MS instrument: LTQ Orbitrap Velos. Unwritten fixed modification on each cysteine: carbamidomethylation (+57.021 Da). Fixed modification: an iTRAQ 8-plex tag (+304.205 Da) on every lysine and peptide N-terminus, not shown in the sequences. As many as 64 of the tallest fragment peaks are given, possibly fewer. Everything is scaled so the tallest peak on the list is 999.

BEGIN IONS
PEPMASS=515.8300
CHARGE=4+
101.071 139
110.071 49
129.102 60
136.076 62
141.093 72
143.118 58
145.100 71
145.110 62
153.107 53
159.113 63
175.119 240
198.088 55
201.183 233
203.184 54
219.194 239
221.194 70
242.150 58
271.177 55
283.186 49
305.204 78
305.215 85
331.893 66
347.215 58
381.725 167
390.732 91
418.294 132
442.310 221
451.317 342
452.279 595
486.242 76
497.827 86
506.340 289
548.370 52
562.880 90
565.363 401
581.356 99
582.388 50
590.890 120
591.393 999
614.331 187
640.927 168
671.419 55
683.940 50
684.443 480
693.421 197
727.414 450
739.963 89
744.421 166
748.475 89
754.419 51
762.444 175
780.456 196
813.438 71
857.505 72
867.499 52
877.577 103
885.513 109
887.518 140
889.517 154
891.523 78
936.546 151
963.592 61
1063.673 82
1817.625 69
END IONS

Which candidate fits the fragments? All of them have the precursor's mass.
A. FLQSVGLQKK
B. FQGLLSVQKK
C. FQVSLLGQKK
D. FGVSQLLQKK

Candidate A: FLQSVGLQKK. The counts of b and y ions that match are 13 for A, 4 for B, 5 for C and 6 for D.

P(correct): 99%
Matched peaks: y1 (451.317), y2++ (442.310), y3++ (506.340), y4++ (562.880), y5++ (591.393), y6++ (640.927), y7++ (684.443), y8++ (748.475), b1 (452.279), b2 (565.363), b3 (693.421), b4 (780.456), b6 (936.546), y3-NH3++ (497.827), y8-NH3++ (739.963), b4-H2O (762.444), internal-LQ (242.150), immonium Q (101.071), cleaved tag (305.215)